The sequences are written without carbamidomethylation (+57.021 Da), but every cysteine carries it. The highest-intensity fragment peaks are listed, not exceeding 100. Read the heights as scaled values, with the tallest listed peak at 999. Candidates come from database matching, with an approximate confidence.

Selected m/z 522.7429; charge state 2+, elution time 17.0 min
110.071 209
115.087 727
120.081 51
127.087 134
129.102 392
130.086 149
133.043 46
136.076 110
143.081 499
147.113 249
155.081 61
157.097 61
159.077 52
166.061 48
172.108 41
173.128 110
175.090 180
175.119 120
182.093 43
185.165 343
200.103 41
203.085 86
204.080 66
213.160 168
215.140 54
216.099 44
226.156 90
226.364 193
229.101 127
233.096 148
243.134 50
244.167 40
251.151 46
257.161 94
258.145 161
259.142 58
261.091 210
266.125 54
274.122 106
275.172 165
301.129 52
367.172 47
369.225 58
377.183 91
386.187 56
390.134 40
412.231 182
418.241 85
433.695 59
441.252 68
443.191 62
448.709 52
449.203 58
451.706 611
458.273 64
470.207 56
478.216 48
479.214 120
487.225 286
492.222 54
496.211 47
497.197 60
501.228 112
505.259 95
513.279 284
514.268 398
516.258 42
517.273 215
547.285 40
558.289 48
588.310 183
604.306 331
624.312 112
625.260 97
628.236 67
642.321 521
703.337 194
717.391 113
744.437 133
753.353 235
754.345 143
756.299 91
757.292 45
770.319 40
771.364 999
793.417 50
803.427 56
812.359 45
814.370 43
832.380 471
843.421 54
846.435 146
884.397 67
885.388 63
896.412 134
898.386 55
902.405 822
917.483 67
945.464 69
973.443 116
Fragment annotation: 110.071 (imm(H)) | 115.087 (a2) | 129.102 (y1-H2O) | 130.086 (y1-NH3) | 143.081 (b2) | 147.113 (y1) | 175.090 (int(AM-CO)) | 203.085 (int(AM)) | 233.096 (int(ME-CO)) | 257.161 (y2-H2O) | 258.145 (y2-NH3) | 261.091 (int(ME)) | 266.125 (int(HQ)) | 274.122 (b3) | 275.172 (y2) | 367.172 (int(THQ)) | 377.183 (y6-H2O^2) | 386.187 (y6^2) | 390.134 (int(MEE)) | 412.231 (y3) | 443.191 (y7-NH3^2) | 451.706 (y7^2) | 478.216 (y8-H2O^2) | 487.225 (y8^2) | 497.197 (int(EETH)) | 513.279 (y4) | 624.312 (y5-H2O) | 642.321 (y5) | 753.353 (y6-H2O) | 754.345 (y6-NH3) | 770.319 (b7) | 771.364 (y6) | 884.397 (y7-H2O) | 902.405 (y7) | 973.443 (y8)
Best hit: AAMEETHQK
Probability correct: 99%
Mods: none
Chemical formula: C42H69N13O16S
Cleavages seen: 8 of 8
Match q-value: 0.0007
Species: Homo sapiens
Precursor neutral mass: 1043.471 Da
Residues the ladder does not order: none

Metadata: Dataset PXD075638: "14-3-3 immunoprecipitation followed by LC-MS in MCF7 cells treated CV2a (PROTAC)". Sample from Homo sapiens. Sample details: strain: MCF7; material: cells; extract: pan-14-3-3 immunoprecipitation. Digest: trypsin. Fragmentation: HCD; instrument: Orbitrap Exploris 480.